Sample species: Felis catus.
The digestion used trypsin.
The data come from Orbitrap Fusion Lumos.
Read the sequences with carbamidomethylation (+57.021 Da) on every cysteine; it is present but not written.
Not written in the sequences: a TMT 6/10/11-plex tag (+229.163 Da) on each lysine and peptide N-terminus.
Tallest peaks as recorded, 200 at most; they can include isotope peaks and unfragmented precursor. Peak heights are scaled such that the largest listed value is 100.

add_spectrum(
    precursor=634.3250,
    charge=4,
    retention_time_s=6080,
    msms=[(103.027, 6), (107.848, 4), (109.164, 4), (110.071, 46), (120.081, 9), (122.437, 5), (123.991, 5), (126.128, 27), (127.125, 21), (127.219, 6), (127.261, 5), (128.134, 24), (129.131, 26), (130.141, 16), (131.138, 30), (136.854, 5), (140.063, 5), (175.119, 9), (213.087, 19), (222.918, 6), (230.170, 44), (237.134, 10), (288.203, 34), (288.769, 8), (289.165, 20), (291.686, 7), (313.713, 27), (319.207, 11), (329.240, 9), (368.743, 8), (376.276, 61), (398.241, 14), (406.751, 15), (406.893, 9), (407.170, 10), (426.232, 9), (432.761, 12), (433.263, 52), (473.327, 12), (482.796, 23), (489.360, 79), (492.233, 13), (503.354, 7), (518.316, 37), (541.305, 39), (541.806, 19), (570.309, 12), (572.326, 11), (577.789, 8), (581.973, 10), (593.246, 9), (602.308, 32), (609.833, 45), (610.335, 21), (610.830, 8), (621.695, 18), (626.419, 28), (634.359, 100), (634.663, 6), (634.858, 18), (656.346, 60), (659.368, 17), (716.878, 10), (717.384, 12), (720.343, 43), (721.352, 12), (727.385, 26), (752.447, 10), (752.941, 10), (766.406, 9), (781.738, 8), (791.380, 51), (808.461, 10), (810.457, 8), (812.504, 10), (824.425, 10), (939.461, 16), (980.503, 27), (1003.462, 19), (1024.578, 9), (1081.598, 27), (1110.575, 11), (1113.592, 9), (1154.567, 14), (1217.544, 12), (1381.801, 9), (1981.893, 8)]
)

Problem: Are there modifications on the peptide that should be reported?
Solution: Yes, this peptide has oxidation on M1.

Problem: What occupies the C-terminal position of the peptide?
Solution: K (lysine).

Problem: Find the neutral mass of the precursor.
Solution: 2533.271 Da, i.e. (m/z − 1.00728) × 4.

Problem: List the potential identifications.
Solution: M(ox)DIDAPDVDVHGPDWHLK
P(correct): 99%

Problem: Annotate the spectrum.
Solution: 376.28: y(1)+ +K | 489.36: y(2)+ +L | 626.42: y(3)+ +H | 313.71: y(3)++ | 812.50: y(4)+ +W | 406.75: y(4)++ | 1024.58: y(6)+ +PD | 1081.60: y(7)+ +G | 541.31: y(7)++ | 609.83: y(8)++ +H | 406.89: y(8)+++ | 659.37: y(9)++ +V | 716.88: y(10)++ +D | 581.97: y(13)+++ +PDV | 492.23: b(2)+ +M(ox)D | 720.34: b(4)+ +ID | 791.38: b(5)+ +A | 1003.46: b(7)+ +PD | 398.24: y(4)-NH3++ | 656.35: b(4)-CH4SO+ | 727.39: b(5)-CH4SO+ | 939.46: b(7)-CH4SO+ | 213.09: internal-PD | 237.13: internal-VH | 407.17: internal-HGPD | 110.07: immonium H | 230.17: cleaved tag | 126.13: tag reporter | 127.13: tag reporter | 128.13: tag reporter | 129.13: tag reporter | 130.14: tag reporter | 131.14: tag reporter | 541.81: y(7)++ 13C | 610.34: y(8)++ 13C | 717.38: y(10)++ 13C | 721.35: b(4)+ 13C

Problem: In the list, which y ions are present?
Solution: y1, y2, y3, y4, y6, y7, y8, y9, y10 and y13.

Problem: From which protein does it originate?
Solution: AHNAK nucleoprotein (AHNAK, A0ABI8ARF9), residues 652 to 669.